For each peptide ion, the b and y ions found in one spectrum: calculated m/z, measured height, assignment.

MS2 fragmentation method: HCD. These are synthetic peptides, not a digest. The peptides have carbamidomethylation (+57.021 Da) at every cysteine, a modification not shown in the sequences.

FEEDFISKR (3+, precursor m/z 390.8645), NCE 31
175.119	31	y1
195.627	3	y3^2
252.169	3	y4^2
277.118	10	b2
303.214	9	y2
325.703	11	y5^2
383.216	7	y6^2
390.246	100	y3
406.161	1	b3
447.738	3	y7^2
503.330	44	y4
512.259	2	y8^2
521.188	5	b4
650.398	22	y5
765.425	24	y6
894.468	2	y7

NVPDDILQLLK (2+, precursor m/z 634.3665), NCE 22
147.113	2	y1
214.119	31	b2
260.197	1	y2
311.171	1	b3
373.281	1	y3
501.340	1	y4
527.811	100	y9^2
577.345	2	y10^2
614.424	1	y5
727.508	1	y6
767.393	1	b7
842.535	1	y7
895.452	1	b8
957.562	1	y8
1008.536	1	b9
1054.614	67	y9
1121.620	1	b10

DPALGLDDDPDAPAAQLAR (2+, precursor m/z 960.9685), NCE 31
175.119	8	y1
213.087	23	b2
246.156	4	y2
284.124	100	b3
359.240	7	y3
397.208	24	b4
454.230	33	b5
487.299	8	y4
505.275	4	y10^2
558.336	4	y5
567.314	19	b6
629.373	3	y6
682.341	6	b7
726.426	43	y7
797.463	43	y8
819.410	3	y16^2
903.455	3	y18^2
912.395	7	b9
1009.543	93	y10
1124.569	16	y11
1195.511	3	b12
1239.596	13	y12
1354.623	27	y13
1467.707	10	y14
1524.729	36	y15
1637.813	4	y16
1708.850	2	y17